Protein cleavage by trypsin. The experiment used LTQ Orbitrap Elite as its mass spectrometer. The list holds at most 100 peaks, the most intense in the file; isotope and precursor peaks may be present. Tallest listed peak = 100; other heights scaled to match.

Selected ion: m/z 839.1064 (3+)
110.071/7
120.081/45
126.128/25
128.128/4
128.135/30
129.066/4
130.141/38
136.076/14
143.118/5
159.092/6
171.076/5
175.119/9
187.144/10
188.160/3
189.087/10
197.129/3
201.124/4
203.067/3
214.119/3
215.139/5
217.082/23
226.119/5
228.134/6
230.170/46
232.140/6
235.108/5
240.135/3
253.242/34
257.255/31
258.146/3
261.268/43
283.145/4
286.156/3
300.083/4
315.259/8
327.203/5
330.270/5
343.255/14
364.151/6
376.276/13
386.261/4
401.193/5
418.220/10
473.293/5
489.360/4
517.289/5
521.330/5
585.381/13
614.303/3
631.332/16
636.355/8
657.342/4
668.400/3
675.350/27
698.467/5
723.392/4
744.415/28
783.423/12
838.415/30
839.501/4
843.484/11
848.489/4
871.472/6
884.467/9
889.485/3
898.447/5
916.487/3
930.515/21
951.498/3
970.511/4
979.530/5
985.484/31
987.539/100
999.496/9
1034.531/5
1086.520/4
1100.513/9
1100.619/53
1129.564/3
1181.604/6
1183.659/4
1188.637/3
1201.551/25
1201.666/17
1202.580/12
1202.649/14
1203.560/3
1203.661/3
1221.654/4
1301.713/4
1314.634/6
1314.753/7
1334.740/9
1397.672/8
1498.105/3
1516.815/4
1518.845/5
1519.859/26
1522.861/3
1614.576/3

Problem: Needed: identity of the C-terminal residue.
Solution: R = arginine.

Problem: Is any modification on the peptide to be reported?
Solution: Reportable modification: yes; a TMT 6/10/11-plex tag on K5.

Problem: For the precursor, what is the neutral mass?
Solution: A neutral mass of 2514.297 Da follows from (m/z − 1.00728) × 3.

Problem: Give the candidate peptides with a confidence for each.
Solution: TDFYK[+229.1629]DSDLTLGSVLNVWGR - 99%

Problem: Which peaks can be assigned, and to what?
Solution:
m/z 120.08: immonium F
m/z 126.13: reporter
m/z 128.13: reporter
m/z 128.14: reporter
m/z 130.14: reporter
m/z 136.08: immonium Y
m/z 159.09: immonium W
m/z 175.12: y1
m/z 187.14: internal LT-CO
m/z 189.09: a2
m/z 197.13: internal LT-H2O
m/z 203.07: internal DS
m/z 214.12: internal NV
m/z 215.14: internal LT
m/z 217.08: b2
m/z 228.13: internal LN
m/z 230.17: cleaved tag
m/z 232.14: y2
m/z 240.14: internal LGS-H2O
m/z 258.15: internal LGS
m/z 286.16: internal VW
m/z 327.20: internal VLN
m/z 364.15: b3
m/z 401.19: y3-NH3
m/z 418.22: y3
m/z 473.29: internal K[+229.1629]D
m/z 517.29: y4
m/z 521.33: internal YK[+229.1629]
m/z 614.30: y5-NH3
m/z 631.33: y5
m/z 636.36: internal YK[+229.1629]D
m/z 668.40: internal FYK[+229.1629]
m/z 675.35: internal K[+229.1629]DSD
m/z 723.39: internal YK[+229.1629]DS
m/z 744.42: y6
m/z 783.42: internal DFYK[+229.1629]
m/z 843.48: y7
m/z 884.47: b5
m/z 930.52: y8
m/z 970.51: y9-NH3
m/z 987.54: y9
m/z 999.50: b6
m/z 1086.52: b7
m/z 1100.62: y10
m/z 1183.66: y11-H2O
m/z 1201.55: b8
m/z 1201.67: y11
m/z 1314.63: b9
m/z 1314.75: y12
m/z 1397.67: b10-H2O
m/z 1516.82: y14

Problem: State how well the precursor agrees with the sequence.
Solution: The error is +0.6 ppm relative to the theoretical m/z of 839.1059.